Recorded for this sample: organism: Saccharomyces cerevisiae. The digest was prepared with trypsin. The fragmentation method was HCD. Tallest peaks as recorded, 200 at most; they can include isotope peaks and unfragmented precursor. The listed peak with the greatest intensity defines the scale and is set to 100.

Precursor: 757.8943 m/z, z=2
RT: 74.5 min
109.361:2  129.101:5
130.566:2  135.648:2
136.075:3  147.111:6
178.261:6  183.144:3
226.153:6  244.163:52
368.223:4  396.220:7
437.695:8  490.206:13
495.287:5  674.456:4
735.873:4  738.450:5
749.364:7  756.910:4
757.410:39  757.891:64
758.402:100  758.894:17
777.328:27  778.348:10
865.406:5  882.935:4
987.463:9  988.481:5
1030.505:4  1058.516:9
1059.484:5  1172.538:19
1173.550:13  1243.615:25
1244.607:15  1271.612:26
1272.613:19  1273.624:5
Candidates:
- RSMDGMVPIANVPK - 99%
Modified residues: none | Explained intensity: 62% | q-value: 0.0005 | Neutral mass: 1513.774 Da
Annotated peaks: 129.101 (y(1)-H2O); 147.111 (y(1)); 226.153 (y(2)-H2O); 244.163 (y(2)); 396.220 (int PIAN); 437.695 (b(8)²⁺); 490.206 (b(4)); 495.287 (int PIANV); 738.450 (y(7)); 749.364 (precursor-NH3²⁺); 757.891 (precursor²⁺); 777.328 (b(7)); 987.463 (b(9)); 1030.505 (a(10)); 1058.516 (b(10)); 1172.538 (b(11)); 1173.550 (b(11) M+1); 1243.615 (a(12)); 1244.607 (a(12) M+1); 1271.612 (b(12)); 1272.613 (b(12) M+1); 1273.624 (b(12) M+2)